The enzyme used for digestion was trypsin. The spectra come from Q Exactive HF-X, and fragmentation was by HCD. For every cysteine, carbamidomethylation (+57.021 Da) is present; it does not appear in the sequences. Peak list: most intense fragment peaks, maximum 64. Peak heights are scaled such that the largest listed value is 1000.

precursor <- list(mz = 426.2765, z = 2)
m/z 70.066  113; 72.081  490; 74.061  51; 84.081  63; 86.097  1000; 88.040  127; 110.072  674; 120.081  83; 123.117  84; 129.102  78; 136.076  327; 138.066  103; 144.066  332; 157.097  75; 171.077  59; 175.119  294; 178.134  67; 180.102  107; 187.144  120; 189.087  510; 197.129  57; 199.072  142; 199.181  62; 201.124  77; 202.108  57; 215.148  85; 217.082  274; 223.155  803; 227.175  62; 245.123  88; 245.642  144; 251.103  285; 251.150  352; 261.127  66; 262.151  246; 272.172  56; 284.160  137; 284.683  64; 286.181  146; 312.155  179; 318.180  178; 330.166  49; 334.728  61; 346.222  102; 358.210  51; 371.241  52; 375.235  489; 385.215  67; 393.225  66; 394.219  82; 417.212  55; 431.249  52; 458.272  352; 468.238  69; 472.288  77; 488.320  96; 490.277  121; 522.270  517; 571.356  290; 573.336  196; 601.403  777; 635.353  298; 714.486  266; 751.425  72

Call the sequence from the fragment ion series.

Given a precursor m/z of 426.2765 and a charge of 2+, the neutral mass equals 850.538 Da.

y ladder (C-terminus first), start = water + proton (19.018):
y1 175.119: +156.101 = R
y2 262.151: +87.032 = S
y3 375.235: +113.084 = L/I
y4 488.320: +113.085 = L/I
y5 601.403: +113.083 = L/I
y6 714.486: +113.083 = L/I
Last y ion to MH+: 137.06 = H

The peptide HILIISR is the match, with a theoretical mass of 850.539 Da. Caveat: nothing in these steps tells L from I.

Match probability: 0.99
Ion assignments: imm L/I at 86.097 | imm H at 110.072 | y1 at 175.119 | int(IL-CO) at 199.181 | int(IS) at 201.124 | a2 at 223.155 | int(IL) at 227.175 | y2-NH3 at 245.123 | b2 at 251.150 | y2 at 262.151 | b3-H2O at 346.222 | y3-NH3 at 358.210 | y3 at 375.235 | y4 at 488.320 | y5 at 601.403 | y6 at 714.486